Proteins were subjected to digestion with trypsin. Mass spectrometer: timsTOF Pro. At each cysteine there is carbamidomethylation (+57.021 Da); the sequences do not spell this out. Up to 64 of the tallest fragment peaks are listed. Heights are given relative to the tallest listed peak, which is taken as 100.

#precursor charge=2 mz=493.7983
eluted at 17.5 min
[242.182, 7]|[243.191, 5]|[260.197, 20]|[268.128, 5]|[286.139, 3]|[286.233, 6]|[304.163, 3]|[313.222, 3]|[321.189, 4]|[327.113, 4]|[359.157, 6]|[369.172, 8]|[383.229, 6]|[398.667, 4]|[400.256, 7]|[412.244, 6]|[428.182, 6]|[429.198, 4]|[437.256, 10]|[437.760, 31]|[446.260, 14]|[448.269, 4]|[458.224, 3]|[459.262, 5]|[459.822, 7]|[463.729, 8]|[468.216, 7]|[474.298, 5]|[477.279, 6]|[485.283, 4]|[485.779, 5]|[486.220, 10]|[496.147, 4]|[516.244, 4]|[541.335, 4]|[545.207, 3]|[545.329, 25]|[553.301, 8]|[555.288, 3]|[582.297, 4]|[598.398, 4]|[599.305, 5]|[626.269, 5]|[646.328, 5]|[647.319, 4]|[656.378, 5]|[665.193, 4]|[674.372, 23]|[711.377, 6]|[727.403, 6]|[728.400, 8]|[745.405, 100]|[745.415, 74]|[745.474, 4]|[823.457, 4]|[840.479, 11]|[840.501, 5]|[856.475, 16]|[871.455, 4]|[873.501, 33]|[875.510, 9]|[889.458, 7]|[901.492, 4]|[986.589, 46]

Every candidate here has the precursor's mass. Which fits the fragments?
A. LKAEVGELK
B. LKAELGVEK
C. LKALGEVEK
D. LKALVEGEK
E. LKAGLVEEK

A = LKAEVGELK. Matches (b and y ions) = 12 for A, 8 for B, 7 for C, 7 for D and 7 for E.

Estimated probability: 99%
Peak identities:
260.197: y_2
446.260: y_4
545.329: y_5
674.372: y_6
745.405: y_7
873.501: y_8
437.256: y_8^2
242.182: b_2
313.222: b_3
541.335: b_5
727.403: b_7
840.479: b_8
856.475: y_8-17
823.457: b_8-17
485.283: precursor-17^2
986.589: precursor
268.128: internal-EVG-18
286.139: internal-EVG